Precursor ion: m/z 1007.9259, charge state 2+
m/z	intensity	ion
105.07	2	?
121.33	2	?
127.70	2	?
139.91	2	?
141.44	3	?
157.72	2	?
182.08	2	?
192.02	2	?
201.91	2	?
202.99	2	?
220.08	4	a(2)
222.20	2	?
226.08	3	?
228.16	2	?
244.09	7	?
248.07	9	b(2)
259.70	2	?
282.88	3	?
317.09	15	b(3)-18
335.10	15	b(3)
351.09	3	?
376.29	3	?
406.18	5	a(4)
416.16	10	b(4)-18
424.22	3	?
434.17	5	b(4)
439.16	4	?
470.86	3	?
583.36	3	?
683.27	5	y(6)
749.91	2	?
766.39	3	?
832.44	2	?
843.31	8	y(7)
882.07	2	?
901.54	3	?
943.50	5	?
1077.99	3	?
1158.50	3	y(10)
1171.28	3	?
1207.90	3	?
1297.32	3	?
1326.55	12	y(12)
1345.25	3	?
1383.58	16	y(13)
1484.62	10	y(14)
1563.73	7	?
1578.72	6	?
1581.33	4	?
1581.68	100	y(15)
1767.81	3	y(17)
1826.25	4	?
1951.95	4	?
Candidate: SC[+57.0215]SVPTGPATTIC[+57.0215]SSDKSC[+57.0215] - 99%
Modifications: carbamidomethylation on C2, carbamidomethylation on C13 and carbamidomethylation on C19
Chemical formula: C78H131N23O33S3
Monoisotopic mass: 2013.8442 Da
Share of listed intensity explained: 65%
Bond coverage: 9 of 18
Organism: Homo sapiens
Precursor neutral mass: 2013.837 Da

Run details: The sample under study is from Homo sapiens. Fragmentation by HCD.